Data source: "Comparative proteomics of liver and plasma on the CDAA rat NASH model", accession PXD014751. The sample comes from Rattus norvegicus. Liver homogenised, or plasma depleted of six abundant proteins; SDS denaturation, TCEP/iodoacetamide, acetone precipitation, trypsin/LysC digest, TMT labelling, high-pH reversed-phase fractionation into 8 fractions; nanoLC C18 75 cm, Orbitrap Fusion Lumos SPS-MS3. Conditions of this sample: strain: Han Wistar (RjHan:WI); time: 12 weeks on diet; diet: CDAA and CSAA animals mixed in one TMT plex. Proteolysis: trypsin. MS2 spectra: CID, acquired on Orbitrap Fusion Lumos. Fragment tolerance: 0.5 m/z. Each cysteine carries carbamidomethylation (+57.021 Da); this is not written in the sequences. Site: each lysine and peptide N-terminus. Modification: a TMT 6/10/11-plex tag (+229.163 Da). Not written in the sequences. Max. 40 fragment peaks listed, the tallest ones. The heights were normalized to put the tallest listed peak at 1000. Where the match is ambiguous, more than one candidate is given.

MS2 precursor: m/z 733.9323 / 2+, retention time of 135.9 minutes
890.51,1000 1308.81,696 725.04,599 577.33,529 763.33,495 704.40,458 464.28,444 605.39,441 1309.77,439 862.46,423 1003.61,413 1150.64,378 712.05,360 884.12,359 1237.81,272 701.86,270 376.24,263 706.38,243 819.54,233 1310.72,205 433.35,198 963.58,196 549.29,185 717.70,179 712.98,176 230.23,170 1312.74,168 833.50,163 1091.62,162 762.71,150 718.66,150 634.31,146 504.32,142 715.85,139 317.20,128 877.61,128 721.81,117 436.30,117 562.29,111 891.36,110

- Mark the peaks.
  317.20 is b1; 376.24 is y1; 436.30 is a2; 464.28 is b2; 504.32 is y2; 549.29 is a3; 577.33 is b3; 605.39 is y3; 634.31 is b4; 704.40 is y4; 725.04 is p-H2O++; 763.33 is b5; 833.50 is y5; 862.46 is b6; 890.51 is y6; 891.36 is y6 iso1; 963.58 is b7; 1003.61 is y7; 1091.62 is b8; 1150.64 is y8

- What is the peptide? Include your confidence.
  - SFIGEVTQK (99%)

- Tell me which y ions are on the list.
  y1, y2, y3, y4, y5, y6, y7 and y8.

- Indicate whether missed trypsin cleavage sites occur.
  Missed sites: 0.

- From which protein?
  Similar to SEC14 (S. cerevisiae)-like 2 (Predicted), isoform CRA_a (RGD1565810_predicted, A6IKE3), residues 153 to 161; it is shared, with other genes numbering 1.

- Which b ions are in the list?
  b1, b2, b3, b4, b5, b6, b7 and b8.